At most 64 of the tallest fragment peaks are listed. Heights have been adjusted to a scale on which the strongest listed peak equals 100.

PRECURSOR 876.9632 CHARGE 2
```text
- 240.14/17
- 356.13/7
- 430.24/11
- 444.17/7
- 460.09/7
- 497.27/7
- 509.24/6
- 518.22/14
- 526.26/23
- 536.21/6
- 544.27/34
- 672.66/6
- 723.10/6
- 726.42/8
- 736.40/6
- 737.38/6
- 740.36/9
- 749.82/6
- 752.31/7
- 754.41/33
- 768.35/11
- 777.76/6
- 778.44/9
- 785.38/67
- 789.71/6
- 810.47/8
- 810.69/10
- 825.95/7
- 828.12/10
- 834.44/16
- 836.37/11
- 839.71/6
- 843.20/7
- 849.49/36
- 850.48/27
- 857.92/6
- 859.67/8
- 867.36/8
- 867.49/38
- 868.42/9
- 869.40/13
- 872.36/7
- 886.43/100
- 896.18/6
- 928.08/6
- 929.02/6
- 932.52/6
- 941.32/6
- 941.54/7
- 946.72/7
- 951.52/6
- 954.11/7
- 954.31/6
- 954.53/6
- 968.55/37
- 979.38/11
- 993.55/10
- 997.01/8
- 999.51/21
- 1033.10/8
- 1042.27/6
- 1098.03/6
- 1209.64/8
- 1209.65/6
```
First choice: ASVATNPIITPVAQENQ
Conf.: very likely, 90%
Modifications: none | Monoisotopic mass: 1751.9054 Da | Mass error: +3.7 ppm | Bond coverage: 6 of 16 | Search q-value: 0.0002 | Protein match: Apolipoprotein E (Apoe, P08226) | Protein positions: 295-311 | Taxon: Mus musculus | Stretches of unproven order: A1-T5, P7-I8, P11-A13, Q14-Q17
Peak annotations:
* 240.14 = b3-H2O
* 430.24 = b5
* 518.22 = y4
* 526.26 = b6-H2O
* 544.27 = b6
* 736.40 = b8-H2O
* 737.38 = b8-NH3
* 754.41 = b8
* 768.35 = y7-NH3
* 785.38 = y7
* 849.49 = b9-H2O
* 850.48 = b9-NH3
* 867.49 = b9
* 868.42 = y8-H2O
* 869.40 = y8-NH3
* 886.43 = y8
* 951.52 = b10-NH3
* 968.55 = b10
* 999.51 = y9
* 1209.65 = y11

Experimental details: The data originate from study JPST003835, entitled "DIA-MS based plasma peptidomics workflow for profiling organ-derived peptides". organism=Mus musculus. Recorded for this sample: material: liver; extract: endogenous peptide extract. No protease was added before measurement. Instrument for these spectra: timsTOF HT.